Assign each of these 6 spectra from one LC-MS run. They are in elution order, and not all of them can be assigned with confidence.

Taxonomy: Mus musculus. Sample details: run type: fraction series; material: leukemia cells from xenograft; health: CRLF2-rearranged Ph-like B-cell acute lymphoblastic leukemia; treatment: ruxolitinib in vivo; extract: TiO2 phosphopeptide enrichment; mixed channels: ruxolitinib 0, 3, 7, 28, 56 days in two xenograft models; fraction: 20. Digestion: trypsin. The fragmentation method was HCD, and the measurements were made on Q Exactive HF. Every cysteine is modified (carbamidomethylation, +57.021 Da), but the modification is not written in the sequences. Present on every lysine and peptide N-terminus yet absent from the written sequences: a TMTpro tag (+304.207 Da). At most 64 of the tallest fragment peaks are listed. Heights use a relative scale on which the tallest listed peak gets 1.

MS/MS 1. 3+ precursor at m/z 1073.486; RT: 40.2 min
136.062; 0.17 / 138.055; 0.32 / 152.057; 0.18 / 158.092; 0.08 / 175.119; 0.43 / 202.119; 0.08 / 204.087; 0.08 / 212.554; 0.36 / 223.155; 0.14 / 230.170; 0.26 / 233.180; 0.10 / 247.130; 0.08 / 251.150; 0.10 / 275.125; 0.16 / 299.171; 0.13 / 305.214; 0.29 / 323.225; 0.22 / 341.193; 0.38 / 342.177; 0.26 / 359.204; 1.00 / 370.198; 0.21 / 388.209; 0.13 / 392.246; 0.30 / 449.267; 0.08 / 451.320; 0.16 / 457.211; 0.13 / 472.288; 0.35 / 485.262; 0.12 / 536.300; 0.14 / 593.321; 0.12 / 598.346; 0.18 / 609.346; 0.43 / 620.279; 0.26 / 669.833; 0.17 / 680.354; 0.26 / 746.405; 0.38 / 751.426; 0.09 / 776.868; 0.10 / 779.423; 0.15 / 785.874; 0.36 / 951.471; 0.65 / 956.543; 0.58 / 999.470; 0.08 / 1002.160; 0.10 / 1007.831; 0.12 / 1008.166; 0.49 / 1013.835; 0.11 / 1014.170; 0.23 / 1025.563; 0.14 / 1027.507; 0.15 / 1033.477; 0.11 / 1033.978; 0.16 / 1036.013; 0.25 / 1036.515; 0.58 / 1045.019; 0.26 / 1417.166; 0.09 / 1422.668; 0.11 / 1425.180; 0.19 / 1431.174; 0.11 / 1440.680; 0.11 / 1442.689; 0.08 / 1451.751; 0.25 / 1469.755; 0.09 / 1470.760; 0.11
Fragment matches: 175.12 y1 +R; 359.20 y3 +PS; 472.29 y4 +I; 609.35 y5 +H; 746.41 y6 +H; 956.54 y8 +PI; 1469.76 y13; 392.25 b1 +S; 449.27 b2 +G; 536.30 b3 +S; 593.32 b4 +G; 680.35 b5 +S; 779.42 b6 +V; 951.47 b8 +GN[Deamidated]; 158.09 y1-17; 341.19 y3-18; 342.18 y3-17; 1025.56 y9-18; 1451.75 y13-18; 751.43 a6; 223.16 internal IH-28; 247.13 internal HH-28; 251.15 internal IH; 275.13 internal HH; 388.21 internal IHH; 485.26 internal PIHH; 598.35 internal PIHHI; 305.21 cleaved tag; 1470.76 y13 13C
Putative peptide: SGSGSVGN[Deamidated]GS[Phospho]S[Phospho]RYSPSQNSPIHHIPSR at M+1
Confidence: 85%
Also possible: another sequence or form [15%]
Molecular formula: C121[13C]7H204N40[15N]2O51P2
From protein: Bcl-2-associated transcription factor 1 (Bclaf1, Q8K019)
Protein's organism: Mus musculus

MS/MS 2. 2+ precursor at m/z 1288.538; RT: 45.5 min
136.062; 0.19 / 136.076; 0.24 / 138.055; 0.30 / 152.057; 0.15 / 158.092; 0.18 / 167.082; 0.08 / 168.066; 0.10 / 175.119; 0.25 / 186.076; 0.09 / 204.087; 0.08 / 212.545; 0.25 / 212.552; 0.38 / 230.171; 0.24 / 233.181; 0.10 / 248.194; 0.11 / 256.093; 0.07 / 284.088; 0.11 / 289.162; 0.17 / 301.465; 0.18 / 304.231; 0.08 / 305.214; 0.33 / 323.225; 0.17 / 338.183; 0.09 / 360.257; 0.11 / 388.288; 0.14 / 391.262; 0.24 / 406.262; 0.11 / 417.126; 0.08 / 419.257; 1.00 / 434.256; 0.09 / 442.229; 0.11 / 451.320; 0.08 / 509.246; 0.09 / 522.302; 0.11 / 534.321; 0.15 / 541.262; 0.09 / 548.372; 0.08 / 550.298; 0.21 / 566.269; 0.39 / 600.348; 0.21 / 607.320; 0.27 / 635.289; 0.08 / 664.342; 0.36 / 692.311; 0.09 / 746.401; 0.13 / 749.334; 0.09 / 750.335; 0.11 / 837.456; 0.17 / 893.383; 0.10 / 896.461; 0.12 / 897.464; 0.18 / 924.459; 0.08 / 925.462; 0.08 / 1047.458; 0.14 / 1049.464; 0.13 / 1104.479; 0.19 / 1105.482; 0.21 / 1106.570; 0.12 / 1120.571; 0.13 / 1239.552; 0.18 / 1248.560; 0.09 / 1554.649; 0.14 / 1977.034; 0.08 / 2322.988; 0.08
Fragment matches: 175.12 y1 +R; 289.16 y3 +GG; 509.25 y5 +GY; 566.27 y6 +G; 419.26 b1 +N; 550.30 b2 +M; 607.32 b3 +G; 664.34 b4 +G; 924.46 b6 +PY; 158.09 y1-17; 635.29 y7-98; 692.31 y8-98; 749.33 y9-98; 893.38 y11-98; 1047.46 y13-98; 1104.48 y14-98; 391.26 a1; 522.30 a2; 896.46 a6; 136.08 imm. Y; 305.21 cleaved tag; 750.34 y9-98 13C; 897.46 a6 13C; 925.46 b6 13C; 1105.48 y14-98 13C
Putative peptide: NMGGPYGGGNYGPGGSGGS[Phospho]GGYGGR at M+2
Confidence: 90%
Molecular formula: C98[13C]7H154N31[15N]2O39PS
From protein: Heterogeneous nuclear ribonucleoproteins A2/B1 (Hnrnpa2b1, O88569)
Protein's organism: Mus musculus

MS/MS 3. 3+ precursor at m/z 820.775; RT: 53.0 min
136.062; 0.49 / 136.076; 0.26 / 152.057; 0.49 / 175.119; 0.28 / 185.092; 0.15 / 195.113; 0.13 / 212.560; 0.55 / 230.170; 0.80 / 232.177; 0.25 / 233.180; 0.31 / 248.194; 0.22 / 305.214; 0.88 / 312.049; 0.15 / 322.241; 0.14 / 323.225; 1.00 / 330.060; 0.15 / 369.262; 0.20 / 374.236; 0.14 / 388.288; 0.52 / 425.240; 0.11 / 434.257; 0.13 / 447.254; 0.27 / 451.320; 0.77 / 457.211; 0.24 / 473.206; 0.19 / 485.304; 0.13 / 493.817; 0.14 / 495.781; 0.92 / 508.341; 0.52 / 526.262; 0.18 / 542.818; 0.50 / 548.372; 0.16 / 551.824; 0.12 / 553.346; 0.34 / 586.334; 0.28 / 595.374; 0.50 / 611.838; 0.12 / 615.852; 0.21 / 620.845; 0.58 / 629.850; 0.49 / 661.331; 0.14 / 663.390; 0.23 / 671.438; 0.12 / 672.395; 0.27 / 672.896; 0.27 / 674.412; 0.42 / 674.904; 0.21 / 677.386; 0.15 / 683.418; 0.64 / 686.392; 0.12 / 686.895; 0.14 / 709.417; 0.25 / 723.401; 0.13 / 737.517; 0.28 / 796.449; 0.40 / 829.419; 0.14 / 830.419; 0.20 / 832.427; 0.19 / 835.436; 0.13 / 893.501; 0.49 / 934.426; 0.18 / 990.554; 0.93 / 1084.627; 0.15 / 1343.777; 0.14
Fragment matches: 451.32 y1 +K; 508.34 y2 +G; 595.37 y3 +S; 709.42 y4 +N; 796.45 y5 +S; 893.50 y6 +P; 447.25 y6^2+; 990.55 y7 +P; 495.78 y7^2+; 737.52 b1 +K; 369.26 b1^2+; 832.43 b9^2+; 485.30 b3-98^2+; 1084.63 b4-98; 542.82 b4-98^2+; 586.33 b5-98^2+; 629.85 b6-98^2+; 686.39 b7-98^2+; 136.08 imm. Y; 305.21 cleaved tag; 686.90 b7-98^2+ 13C
Putative peptide: KYS[Phospho]DSSLPPSNSGK at M+1
Confidence: 95%
Also possible: KYSDS[Phospho]SLPPSNSGK at M+1 [5%]
Molecular formula: C86[13C]21H175N20[15N]6O36P
From protein: AT-rich interactive domain-containing protein 2 (Arid2, E9Q7E2)
Protein's organism: Mus musculus

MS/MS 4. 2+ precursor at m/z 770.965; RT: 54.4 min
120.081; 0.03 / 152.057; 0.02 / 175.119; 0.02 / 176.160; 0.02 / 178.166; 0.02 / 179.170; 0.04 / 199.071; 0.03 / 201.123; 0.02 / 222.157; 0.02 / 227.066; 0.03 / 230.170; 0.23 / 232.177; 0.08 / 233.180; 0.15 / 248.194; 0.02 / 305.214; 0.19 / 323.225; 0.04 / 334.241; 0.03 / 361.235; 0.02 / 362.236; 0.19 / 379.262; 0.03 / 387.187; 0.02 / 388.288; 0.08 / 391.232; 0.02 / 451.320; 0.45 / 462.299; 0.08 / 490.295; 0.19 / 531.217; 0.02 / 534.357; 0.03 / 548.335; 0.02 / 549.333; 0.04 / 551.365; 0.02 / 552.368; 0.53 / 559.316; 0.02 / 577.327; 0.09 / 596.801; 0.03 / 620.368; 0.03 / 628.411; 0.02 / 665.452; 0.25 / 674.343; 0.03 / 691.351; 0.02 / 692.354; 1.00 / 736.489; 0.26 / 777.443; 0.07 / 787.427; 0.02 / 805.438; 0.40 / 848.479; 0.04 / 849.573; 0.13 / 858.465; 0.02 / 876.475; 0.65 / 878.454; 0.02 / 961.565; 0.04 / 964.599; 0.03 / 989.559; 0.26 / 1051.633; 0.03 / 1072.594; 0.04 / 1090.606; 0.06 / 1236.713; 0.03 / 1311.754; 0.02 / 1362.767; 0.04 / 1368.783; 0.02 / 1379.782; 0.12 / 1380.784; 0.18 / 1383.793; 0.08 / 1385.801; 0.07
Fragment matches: 451.32 y1 +K; 552.37 y2 +T; 665.45 y3 +I; 736.49 y4 +A; 849.57 y5 +L; 964.60 y6 +D; 1051.63 y7 +S; 362.24 b1 +G; 490.30 b2 +Q; 577.33 b3 +S; 692.35 b4 +D; 805.44 b5 +L; 876.48 b6 +A; 989.56 b7 +I; 1090.61 b8 +T; 534.36 y2-18; 559.32 b3-18; 674.34 b4-18; 787.43 b5-18; 858.47 b6-18; 1072.59 b8-18; 334.24 a1; 462.30 a2; 549.33 a3; 777.44 a5; 848.48 a6; 961.57 a7; 387.19 internal SDLA; 305.21 cleaved tag
Putative peptide: GQSDLAITK
Confidence: 75%
Also possible: another sequence or form [25%]

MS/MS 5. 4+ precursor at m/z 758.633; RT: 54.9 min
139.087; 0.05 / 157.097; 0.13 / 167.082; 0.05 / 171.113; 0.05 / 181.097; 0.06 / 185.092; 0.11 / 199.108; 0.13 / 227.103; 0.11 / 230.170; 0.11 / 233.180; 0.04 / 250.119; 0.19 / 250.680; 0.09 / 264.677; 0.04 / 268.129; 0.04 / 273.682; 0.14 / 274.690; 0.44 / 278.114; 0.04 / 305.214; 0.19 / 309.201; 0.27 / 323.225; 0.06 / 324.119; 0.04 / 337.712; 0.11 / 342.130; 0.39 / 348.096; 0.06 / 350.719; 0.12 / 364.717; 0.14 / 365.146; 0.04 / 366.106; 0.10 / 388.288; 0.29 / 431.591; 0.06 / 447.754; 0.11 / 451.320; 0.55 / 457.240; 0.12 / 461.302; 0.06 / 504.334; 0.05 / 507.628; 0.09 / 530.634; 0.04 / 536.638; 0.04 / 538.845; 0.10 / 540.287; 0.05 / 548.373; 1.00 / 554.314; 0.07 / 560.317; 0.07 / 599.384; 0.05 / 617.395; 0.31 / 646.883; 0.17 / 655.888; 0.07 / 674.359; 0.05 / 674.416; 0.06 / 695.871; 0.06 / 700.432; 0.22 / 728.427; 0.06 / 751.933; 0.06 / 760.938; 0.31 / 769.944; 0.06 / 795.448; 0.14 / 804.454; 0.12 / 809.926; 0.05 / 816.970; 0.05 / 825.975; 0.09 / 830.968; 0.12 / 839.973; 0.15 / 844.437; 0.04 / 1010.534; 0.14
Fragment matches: 451.32 y1 +K; 548.37 y2 +P; 274.69 y2^2+; 457.24 y5^2+ +PTS[Phospho]; 504.33 b3^2+ +RKN; 695.87 b6^2+ +S[Phospho]TD; 809.93 b8^2+ +LD; 540.29 b8^3+; 617.40 y3-98; 309.20 y3-98^2+; 538.85 b4-98^2+; 646.88 b6-98^2+; 760.94 b8-98^2+; 804.45 b9-98^2+; 844.44 b9-18^2+; 839.97 b10-98^2+; 1010.53 b13-98^2+; 171.11 internal PT-28; 181.10 internal PT-18; 199.11 internal PT; 227.10 internal PE; 324.12 internal PED-18; 342.13 internal PED; 348.10 internal PTS[Phospho]-18; 366.11 internal PTS[Phospho]; 305.21 cleaved tag
Putative peptide: RKNS[Phospho]TDLDSAPEDPTS[Phospho]PK at M+1
Confidence: 70%
Also possible: RKNST[Phospho]DLDSAPEDPTS[Phospho]PK at M+1 [5%]; another sequence or form [25%]

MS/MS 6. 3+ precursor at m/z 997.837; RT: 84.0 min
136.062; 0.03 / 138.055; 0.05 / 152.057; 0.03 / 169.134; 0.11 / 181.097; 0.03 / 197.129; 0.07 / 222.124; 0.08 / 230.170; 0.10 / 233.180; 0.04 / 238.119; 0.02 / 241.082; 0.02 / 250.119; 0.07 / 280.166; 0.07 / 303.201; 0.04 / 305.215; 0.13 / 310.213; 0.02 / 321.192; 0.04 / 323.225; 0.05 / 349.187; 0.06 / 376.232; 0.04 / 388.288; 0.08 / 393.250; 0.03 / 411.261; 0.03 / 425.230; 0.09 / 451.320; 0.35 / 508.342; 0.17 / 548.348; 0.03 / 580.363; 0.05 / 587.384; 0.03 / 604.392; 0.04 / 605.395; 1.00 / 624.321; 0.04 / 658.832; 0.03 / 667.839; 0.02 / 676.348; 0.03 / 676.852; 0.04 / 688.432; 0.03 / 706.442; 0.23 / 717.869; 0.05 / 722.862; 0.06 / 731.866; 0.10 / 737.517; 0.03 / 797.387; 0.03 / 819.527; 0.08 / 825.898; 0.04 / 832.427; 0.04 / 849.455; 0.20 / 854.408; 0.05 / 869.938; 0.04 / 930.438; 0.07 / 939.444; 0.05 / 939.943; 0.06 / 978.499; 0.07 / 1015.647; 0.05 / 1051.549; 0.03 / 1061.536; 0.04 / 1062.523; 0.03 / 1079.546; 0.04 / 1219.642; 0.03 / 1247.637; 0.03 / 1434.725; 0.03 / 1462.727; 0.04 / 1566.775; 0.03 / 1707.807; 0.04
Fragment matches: 451.32 y1 +K; 508.34 y2 +G; 605.40 y3 +P; 303.20 y3^2+; 706.44 y4 +T; 819.53 y5 +L; 1015.65 y7 +PV; 548.35 b2 +SR; 849.46 b4 +WD; 425.23 b4^2+; 978.50 b5 +E; 1079.55 b6 +T; 1247.64 b8 +PA; 624.32 b8^2+; 667.84 b9^2+ +S; 1462.73 b10 +Q; 731.87 b10^2+; 797.39 b11^2+ +M; 825.90 b12^2+ +G; 1707.81 b13 +G; 854.41 b13^2+; 587.38 y3-18; 688.43 y4-18; 832.43 b4-17; 1061.54 b6-18; 1062.52 b6-17; 658.83 b9-18^2+; 722.86 b10-18^2+; 939.44 b15-98^2+; 1051.55 a6; 1219.64 a8; 1434.73 a10; 169.13 internal PV-28; 197.13 internal PV; 310.21 internal PVL; 411.26 internal PVLT; 305.22 cleaved tag; 939.94 b15-98^2+ 13C
Putative peptide: SRWDETPASQMGGST[Phospho]PVLTPGK at M+1
Confidence: 80%
Also possible: SRWDETPASQMGGS[Phospho]TPVLTPGK at M+1 [20%]
From protein: Splicing factor 3B subunit 1 (Sf3b1, Q99NB9)
Protein's organism: Mus musculus